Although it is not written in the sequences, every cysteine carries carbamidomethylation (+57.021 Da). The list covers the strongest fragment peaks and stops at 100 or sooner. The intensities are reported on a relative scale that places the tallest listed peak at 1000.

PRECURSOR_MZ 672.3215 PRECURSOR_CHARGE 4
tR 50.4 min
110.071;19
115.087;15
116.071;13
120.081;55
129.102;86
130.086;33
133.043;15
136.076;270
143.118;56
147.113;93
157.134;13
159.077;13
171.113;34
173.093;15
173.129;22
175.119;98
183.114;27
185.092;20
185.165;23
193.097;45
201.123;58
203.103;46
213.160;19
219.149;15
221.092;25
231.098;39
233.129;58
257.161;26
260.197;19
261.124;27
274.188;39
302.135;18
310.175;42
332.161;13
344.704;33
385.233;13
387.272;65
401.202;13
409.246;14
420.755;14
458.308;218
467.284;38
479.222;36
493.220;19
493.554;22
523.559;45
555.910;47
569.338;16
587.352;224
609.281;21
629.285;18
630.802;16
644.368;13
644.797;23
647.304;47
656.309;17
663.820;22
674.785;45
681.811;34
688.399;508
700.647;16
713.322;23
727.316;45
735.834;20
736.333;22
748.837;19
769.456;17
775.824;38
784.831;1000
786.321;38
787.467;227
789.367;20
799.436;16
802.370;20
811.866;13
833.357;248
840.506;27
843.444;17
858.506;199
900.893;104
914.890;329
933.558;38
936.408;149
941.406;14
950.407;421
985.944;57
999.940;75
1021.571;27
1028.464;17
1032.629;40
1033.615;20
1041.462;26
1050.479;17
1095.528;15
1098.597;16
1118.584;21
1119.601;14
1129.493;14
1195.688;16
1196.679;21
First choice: GYFEDRRPSANCDPYAVTEAIVR (prob. 99%)
Chemical formula: C116H176N34O38S
Precursor mass error: -1.4 ppm
Neutral mass: 2685.257 Da
Order not fixed by the main ion series: G1-Y2, F3-N11
What each peak is:
mz,ion
784.831,b_13++
688.399,y_6+
950.407,b_16++
914.890,b_15++
136.076,Imm-Y
833.357,b_14++
787.467,y_7+
587.352,y_5+
458.308,y_4+
858.506,y_8+
175.119,y_1+
999.940,b_17++
387.272,y_3+
201.123,int VT
233.129,int PY-CO
143.118,int AV-CO
120.081,Imm-F
647.304,b_11++
555.910,b_14+++
203.103,int TE-CO
523.559,b_13+++
727.316,b_12++
193.097,a_2+
231.098,int TE
274.188,y_2+
775.824,b_13-H2O++
171.113,int AV
344.704,y_6++
261.124,int PY
183.114,int VT-H2O
1021.571,y_9+
257.161,y_2-NH3+
1041.462,b_18-H2O++
221.092,b_2+
185.165,int IV-CO
173.129,int VT-CO
185.092,int PS
213.160,int IV
302.135,int TEA
769.456,y_7-H2O+
569.338,y_5-H2O+
700.647,b_18+++
133.043,Imm-C(cam)
420.755,y_8-H2O++
941.406,b_16-H2O++
332.161,int PYA
159.077,int SA
385.233,y_7-H2O++
401.202,int AVTE

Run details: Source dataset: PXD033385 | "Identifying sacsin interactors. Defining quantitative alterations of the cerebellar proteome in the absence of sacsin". Species in the dataset: Homo sapiens and Mus musculus. The proteins were cleaved with trypsin. The data were collected using HCD fragmentation.